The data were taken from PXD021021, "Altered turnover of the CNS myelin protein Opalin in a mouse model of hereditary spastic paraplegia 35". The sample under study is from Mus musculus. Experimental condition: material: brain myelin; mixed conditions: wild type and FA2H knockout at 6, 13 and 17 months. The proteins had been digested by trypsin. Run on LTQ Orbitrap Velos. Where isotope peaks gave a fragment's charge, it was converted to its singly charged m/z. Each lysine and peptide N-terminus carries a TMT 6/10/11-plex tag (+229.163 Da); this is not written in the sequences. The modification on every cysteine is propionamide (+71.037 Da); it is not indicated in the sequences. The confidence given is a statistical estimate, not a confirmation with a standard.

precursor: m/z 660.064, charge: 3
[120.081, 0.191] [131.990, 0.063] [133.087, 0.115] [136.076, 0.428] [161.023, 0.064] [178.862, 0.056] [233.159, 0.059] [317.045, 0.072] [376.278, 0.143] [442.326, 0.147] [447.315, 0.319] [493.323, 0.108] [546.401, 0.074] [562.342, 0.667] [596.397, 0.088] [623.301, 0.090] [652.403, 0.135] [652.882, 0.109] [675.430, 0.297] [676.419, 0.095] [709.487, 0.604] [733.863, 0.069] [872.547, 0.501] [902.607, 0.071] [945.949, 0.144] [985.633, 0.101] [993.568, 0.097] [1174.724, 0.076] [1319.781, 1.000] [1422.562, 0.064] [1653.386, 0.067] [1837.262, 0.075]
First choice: VLPGLYLGNFIDAK
ID confidence: high
Modifications: only the fixed ones
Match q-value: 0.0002
Measured neutral mass: 1977.170 Da
Order taken from the database: V1-L2, P3-G4, G8-F10
Peak labels:
[120.081, 0.191](immonium F) [131.990, 0.063](?) [133.087, 0.115](?) [136.076, 0.428](immonium Y) [161.023, 0.064](?) [178.862, 0.056](?) [233.159, 0.059](?) [317.045, 0.072](?) [376.278, 0.143](y1+) [442.326, 0.147](b2+) [447.315, 0.319](y2+) [493.323, 0.108](?) [546.401, 0.074](?) [562.342, 0.667](y3+) [596.397, 0.088](b4+) [623.301, 0.090](?) [652.403, 0.135](?) [652.882, 0.109](?) [675.430, 0.297](y4+) [676.419, 0.095](?) [709.487, 0.604](b5+) [733.863, 0.069](?) [872.547, 0.501](b6+) [902.607, 0.071](?) [945.949, 0.144](?) [985.633, 0.101](b7+) [993.568, 0.097](y7+) [1174.724, 0.076](?) [1319.781, 1.000](?) [1422.562, 0.064](?) [1653.386, 0.067](?) [1837.262, 0.075](?)